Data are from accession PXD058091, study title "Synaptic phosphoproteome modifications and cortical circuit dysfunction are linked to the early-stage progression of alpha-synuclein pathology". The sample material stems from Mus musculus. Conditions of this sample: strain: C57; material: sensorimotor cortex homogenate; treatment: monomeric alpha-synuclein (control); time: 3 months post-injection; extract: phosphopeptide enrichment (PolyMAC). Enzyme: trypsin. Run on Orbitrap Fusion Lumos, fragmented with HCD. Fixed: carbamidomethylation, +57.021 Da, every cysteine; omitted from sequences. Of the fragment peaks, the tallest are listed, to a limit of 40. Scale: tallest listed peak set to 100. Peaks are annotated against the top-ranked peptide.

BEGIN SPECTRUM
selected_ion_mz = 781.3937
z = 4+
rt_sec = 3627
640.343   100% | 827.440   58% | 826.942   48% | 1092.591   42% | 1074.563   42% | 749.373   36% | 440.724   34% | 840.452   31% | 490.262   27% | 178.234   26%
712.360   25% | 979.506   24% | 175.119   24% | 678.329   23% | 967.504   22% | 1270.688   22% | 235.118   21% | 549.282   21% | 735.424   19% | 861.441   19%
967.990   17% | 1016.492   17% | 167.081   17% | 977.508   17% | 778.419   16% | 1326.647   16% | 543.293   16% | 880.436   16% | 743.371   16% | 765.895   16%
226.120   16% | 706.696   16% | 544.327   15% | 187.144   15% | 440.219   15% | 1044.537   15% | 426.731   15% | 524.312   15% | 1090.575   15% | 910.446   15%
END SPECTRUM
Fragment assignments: 175.119 is y1; 235.118 is int HP; 440.724 is b9++; 490.262 is b10++; 543.293 is y5; 544.327 is int PPHVI; 549.282 is b6; 640.343 is y6; 735.424 is y7-H2O; 743.371 is b8; 778.419 is y15++; 826.942 is y16++; 827.440 is b17-H3PO4++; 840.452 is y8; 861.441 is y17-H3PO4++; 880.436 is b9; 910.446 is y17++; 977.508 is y9; 979.506 is b10; 1016.492 is b20-NH3++; 1074.563 is y10; 1092.591 is b11; 1270.688 is y12
First choice: PGSVAHPPHVIPNS[Phospho]PPSTPVPHSLPPSPSR
Probability: 0.98
Competing matches: -
Formula: C137H213N40O42P
Error: -1.3 ppm
Explained intensity: 67%
Cleavages seen: 15 of 29
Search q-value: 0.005
Neutral mass: 3121.546 Da
Residues the ladder does not order: P1-H6, P12-N13, P16-T18, P19-V20, S23-L24, P26-S29